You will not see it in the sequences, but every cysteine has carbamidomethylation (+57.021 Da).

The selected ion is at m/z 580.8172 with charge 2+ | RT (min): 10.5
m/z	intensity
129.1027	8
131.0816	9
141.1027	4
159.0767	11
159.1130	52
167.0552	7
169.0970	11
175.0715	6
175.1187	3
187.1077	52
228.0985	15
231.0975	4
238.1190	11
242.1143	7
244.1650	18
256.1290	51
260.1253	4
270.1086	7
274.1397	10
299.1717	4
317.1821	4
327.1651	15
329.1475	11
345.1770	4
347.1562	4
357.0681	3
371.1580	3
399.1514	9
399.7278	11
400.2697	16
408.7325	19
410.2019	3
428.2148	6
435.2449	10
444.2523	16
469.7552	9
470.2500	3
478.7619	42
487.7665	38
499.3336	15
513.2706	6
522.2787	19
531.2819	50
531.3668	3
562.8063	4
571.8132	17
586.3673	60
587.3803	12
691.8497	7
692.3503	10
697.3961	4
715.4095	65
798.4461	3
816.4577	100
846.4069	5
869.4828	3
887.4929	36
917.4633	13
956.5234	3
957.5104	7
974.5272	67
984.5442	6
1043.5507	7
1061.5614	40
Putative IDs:
1) VSSATESVRPK: 99%
Chemical formula: C48H85N15O18 | Theoretical neutral mass: 1159.6197 Da | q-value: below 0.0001 | Species: Frankia alni | Order not shown by the fragments: P10-K11
Peak identities: 816.46 y7, 974.53 y9, 715.41 y6, 586.37 y5, 187.11 b2, 159.11 a2, 256.13 b3-H2O, 531.28 y10^2, 478.76 y9-H2O^2, 1061.56 y10, 487.77 y9^2, 887.49 y8, 408.73 y7^2, 522.28 y10-H2O^2, 244.17 y2, 571.81 prec-H2O^2, 444.25 y8^2, 400.27 y3, 499.33 y4, 327.17 b4-H2O, 917.46 b9, 169.10 b2-H2O, 159.08 internal SA, 399.73 y7-H2O^2, 274.14 b3, 435.24 y8-H2O^2, 131.08 internal SA-CO, 129.10 y1-H2O, 242.11 internal SAT-H2O, 1043.55 y10-H2O, 175.07 internal SS, 428.21 b5-H2O, 697.40 y6-H2O, 231.10 internal TE, 317.18 a4, 260.13 internal SAT, 347.16 internal SSAT, 345.18 b4, 956.52 y9-H2O, 798.45 y7-H2O, 869.48 y8-H2O

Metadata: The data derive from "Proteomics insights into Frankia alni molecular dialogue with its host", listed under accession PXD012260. Sample origin: Frankia alni ACN14a. Recorded for this sample: strain: ACN14a. The digestion used trypsin. Analysis was carried out on Q Exactive.